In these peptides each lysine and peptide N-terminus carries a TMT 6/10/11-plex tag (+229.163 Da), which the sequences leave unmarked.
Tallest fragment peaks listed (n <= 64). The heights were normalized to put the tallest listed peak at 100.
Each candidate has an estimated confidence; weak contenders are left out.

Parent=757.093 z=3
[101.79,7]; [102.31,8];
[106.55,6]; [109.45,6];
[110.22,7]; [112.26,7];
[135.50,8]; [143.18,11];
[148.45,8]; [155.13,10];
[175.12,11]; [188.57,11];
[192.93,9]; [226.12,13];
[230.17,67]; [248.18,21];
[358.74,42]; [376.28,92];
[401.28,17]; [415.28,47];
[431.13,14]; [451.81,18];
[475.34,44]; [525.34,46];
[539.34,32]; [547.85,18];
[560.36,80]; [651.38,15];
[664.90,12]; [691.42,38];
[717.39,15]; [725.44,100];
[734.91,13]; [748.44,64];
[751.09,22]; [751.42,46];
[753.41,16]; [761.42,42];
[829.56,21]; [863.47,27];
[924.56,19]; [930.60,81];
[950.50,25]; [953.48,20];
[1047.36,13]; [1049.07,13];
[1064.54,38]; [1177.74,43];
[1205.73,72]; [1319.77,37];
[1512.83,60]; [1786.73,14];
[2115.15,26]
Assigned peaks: 376.28 y1 +K, 475.34 y2 +V, 691.42 y4 +SE, 748.44 y5 +G, 863.47 y6 +D, 950.50 y7 +S, 1064.54 y8 +N, 358.74 b2^2+ +KE, 829.56 b3 +L, 415.28 b3^2+, 930.60 b4 +T, 539.34 b5^2+ +F, 1205.73 b6 +Q, 1319.77 b7 +N, 761.42 b9^2+ +SD, 651.38 b7-H2O^2+, 1177.74 a6, 751.09 p-H2O^3+, 751.42 p-NH3^3+, 230.17 intact tag
Peptide: KELTFQNSDGSEVK (prob. 99%)
Modified residues: only the fixed ones; Explained intensity: 58%; Backbone bonds with an ion: 11 of 13; Observed mass: 2268.257 Da

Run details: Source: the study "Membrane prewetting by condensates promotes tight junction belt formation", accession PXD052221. The sample was prepared from Canis lupus familiaris. Experimental condition: strain: MDCK-II. Cleaved with trypsin. The data come from Orbitrap Fusion Lumos.